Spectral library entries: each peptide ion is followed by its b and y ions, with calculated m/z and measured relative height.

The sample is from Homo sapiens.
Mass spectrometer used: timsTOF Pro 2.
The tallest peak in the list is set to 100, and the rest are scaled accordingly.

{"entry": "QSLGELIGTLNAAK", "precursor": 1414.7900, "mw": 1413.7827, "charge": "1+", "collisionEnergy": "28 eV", "masses": [617.362, 674.383, 899.483, 1126.610, 1199.699], "heights": [73, 56, 100, 60, 57], "label": ["y6", "y7", "b9", "b11", "y12"]}

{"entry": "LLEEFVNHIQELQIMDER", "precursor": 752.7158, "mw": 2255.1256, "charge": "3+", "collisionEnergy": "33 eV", "masses": [304.162, 356.218, 419.188, 485.261, 548.295, 550.229, 632.329, 663.313, 731.397, 733.388, 763.375, 791.372, 812.909, 886.443, 904.456, 950.965, 1015.486, 1072.028, 1161.557], "heights": [55, 46, 77, 57, 11, 48, 83, 86, 32, 72, 55, 65, 53, 85, 34, 67, 100, 61, 50], "label": ["y2", "b3", "y3", "b4", "b9(2+)", "y4", "b5", "y5", "b6", "b12(2+)", "y12(2+)", "y6", "y13(2+)", "y14(2+)", "y7", "y15(2+)", "y16(2+)", "y17(2+)", "y9"]}

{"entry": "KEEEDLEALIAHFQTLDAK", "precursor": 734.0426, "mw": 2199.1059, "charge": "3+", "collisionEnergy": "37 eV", "masses": [218.150, 258.145, 333.177, 387.187, 437.195, 446.261, 472.714, 480.251, 515.769, 516.230, 547.309, 572.311, 631.257, 664.372, 675.367, 689.846, 728.893, 744.341, 785.435, 822.436, 827.410, 842.949, 873.384, 934.475, 944.421, 959.495, 971.991, 991.989, 1027.507, 1030.532, 1036.513, 1057.505, 1143.616, 1170.589, 1241.626, 1327.737, 1456.779], "heights": [38, 7, 36, 45, 55, 67, 38, 100, 34, 55, 21, 52, 44, 52, 93, 31, 41, 72, 39, 36, 41, 72, 38, 4, 29, 20, 41, 40, 36, 46, 59, 18, 20, 20, 26, 32, 20], "label": ["y2", "b2", "y3", "b3", "b7(2+)", "y4", "b8(2+)", "y8(2+)", "y9(2+)", "b4", "y5", "y10(2+)", "b5", "y12(2+)", "y6", "b12(2+)", "y13(2+)", "b6", "y14(2+)", "y7", "b14(2+)", "y15(2+)", "b7", "b16(2+)", "b8", "y8", "y17(2+)", "b17(2+)", "b18(2+)", "y9", "y18(2+)", "b9", "y10", "b10", "b11", "y12", "y13"]}

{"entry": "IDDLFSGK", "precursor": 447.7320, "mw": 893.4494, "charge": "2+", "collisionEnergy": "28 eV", "masses": [344.145, 438.235, 457.229, 604.298, 666.346, 781.373], "heights": [88, 82, 49, 15, 100, 49], "label": ["b3", "y4", "b4", "b5", "y6", "y7"]}

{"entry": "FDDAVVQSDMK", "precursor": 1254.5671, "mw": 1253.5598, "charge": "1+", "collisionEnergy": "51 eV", "masses": [449.167, 480.212, 548.235, 608.271, 647.304, 707.339, 806.408, 877.445, 977.421], "heights": [59, 88, 52, 55, 61, 54, 100, 57, 57], "label": ["b4", "y4", "b5", "y5", "b6", "y6", "y7", "y8", "b9"]}

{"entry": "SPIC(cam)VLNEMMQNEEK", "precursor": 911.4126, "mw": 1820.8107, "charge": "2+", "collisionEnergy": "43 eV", "masses": [298.176, 458.207, 557.275, 647.299, 670.359, 778.340, 784.402, 909.380, 913.445, 1038.423, 1044.485, 1152.466, 1265.550, 1364.618, 1524.649], "heights": [87, 73, 57, 58, 70, 47, 94, 71, 100, 36, 37, 60, 42, 40, 60], "label": ["b3", "b4", "b5", "y5", "b6", "y6", "b7", "y7", "b8", "y8", "b9", "y9", "y10", "y11", "y12"]}

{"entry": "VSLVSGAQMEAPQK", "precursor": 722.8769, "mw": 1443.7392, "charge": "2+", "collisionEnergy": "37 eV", "masses": [275.171, 300.192, 372.224, 443.261, 543.314, 572.304, 703.344, 742.409, 902.440, 959.461, 1002.492, 1046.494, 1145.562, 1345.678], "heights": [38, 43, 86, 32, 33, 56, 100, 28, 41, 71, 19, 22, 38, 27], "label": ["y2", "b3", "y3", "y4", "b6", "y5", "y6", "b8", "y8", "y9", "b10", "y10", "y11", "y13"]}